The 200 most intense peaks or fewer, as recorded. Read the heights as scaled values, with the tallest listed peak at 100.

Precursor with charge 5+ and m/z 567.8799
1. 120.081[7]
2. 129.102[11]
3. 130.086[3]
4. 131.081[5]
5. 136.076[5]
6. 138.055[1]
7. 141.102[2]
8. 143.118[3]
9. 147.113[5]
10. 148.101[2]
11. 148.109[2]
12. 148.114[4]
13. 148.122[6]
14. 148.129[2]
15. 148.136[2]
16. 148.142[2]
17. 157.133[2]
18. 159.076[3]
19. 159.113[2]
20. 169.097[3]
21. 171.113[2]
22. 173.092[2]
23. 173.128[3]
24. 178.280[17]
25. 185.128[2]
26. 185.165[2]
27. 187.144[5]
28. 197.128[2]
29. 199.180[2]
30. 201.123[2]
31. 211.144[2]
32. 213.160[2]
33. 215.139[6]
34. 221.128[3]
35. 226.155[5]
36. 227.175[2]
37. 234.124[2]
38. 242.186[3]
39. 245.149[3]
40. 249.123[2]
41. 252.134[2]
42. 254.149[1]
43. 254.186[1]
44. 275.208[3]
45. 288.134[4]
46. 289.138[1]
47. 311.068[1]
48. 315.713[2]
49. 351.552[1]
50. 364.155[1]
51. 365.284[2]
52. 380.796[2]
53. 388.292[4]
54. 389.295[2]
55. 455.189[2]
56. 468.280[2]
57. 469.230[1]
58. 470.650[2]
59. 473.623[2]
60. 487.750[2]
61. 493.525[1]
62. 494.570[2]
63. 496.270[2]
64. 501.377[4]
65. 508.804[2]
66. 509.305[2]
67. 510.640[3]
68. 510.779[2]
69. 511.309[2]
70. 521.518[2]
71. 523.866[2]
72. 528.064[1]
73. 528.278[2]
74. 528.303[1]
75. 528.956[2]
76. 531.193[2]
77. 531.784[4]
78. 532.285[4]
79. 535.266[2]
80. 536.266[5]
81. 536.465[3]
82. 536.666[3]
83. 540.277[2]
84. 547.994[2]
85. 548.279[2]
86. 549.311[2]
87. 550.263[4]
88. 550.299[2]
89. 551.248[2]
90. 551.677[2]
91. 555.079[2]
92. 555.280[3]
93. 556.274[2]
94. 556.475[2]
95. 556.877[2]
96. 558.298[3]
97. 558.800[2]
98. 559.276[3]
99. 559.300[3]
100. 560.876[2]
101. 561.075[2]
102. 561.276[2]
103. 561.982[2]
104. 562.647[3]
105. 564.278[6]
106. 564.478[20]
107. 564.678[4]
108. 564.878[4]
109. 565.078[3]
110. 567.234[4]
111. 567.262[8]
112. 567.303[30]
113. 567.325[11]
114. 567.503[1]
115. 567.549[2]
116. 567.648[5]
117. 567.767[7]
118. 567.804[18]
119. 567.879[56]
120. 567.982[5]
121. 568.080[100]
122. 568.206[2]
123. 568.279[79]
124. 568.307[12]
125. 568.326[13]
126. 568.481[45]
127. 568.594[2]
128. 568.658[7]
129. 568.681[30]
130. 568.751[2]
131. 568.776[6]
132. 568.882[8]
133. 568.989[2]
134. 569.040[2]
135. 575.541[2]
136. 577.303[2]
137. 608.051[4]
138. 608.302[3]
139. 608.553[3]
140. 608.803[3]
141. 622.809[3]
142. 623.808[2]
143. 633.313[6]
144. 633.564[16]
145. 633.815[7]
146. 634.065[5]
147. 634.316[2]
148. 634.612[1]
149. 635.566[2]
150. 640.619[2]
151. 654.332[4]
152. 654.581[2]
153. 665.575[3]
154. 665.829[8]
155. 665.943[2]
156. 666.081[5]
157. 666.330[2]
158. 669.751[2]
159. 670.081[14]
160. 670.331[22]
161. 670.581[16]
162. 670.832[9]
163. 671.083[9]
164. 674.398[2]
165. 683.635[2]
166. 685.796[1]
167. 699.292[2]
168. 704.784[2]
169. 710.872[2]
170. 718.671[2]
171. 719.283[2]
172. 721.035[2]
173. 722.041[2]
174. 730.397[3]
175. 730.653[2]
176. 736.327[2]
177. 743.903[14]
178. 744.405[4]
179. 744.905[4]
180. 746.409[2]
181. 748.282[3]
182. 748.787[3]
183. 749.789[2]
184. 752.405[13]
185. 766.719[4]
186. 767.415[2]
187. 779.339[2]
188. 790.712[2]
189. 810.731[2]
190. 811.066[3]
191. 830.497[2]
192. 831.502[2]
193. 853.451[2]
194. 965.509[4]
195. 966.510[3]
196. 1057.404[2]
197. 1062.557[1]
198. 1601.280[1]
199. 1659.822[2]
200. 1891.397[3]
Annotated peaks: y1 +K at 147.113; y2 +K at 275.208; y3 +I at 388.292; y4 +I at 501.377; y5++ +E at 315.713; y7 +AE at 830.497; y9++ +SV at 508.804; y18+++ at 721.035; y19+++ +H at 766.719; y22^5 +FTM at 536.266; y23^5 +T at 556.475; b2 +GT at 159.076; b12++ at 748.282; y1-H2O at 129.102; y1-NH3 at 130.086; b3-H2O at 288.134; a2 at 131.081; p-CH4SO^5 at 555.079; p-H2O^5 at 564.278; p-NH3^5 at 564.478; p^5 at 567.879; imm. F at 120.081; imm. Y at 136.076; b3-H2O isotope at 289.138; y3 isotope at 389.295; y9++ isotope at 509.305; y22^5 isotope at 536.465; y22^5 2nd isotope at 536.666; p-CH4SO^5 isotope at 555.280; p-NH3^5 isotope at 564.678; p-NH3^5 2nd isotope at 564.878; p-NH3^5 3rd isotope at 565.078; p^5 isotope at 568.080; p^5 2nd isotope at 568.279; p^5 3rd isotope at 568.481; b12++ isotope at 748.787; y7 isotope at 831.502
Candidates:
#1 GTFTMHM[Oxidation]DHYEEVPKSVAEEIIKK	50%
#2 GTFTM[Oxidation]HMDHYEEVPKSVAEEIIKK	40%
The peaks do not settle the modification site.
Species: Bacillus subtilis
Neutral mass: 2834.363 Da

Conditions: Species: Bacillus subtilis subsp. subtilis str. 168. Conditions of this sample: strain: 168; material: cells, soluble proteome; treatment: in-cell crosslinking with DSSO; extract: crosslinked peptides enriched by cation exchange and size exclusion chromatography. The protein sample was treated with trypsin for digestion. The experiment used Orbitrap Fusion Lumos as its mass spectrometer.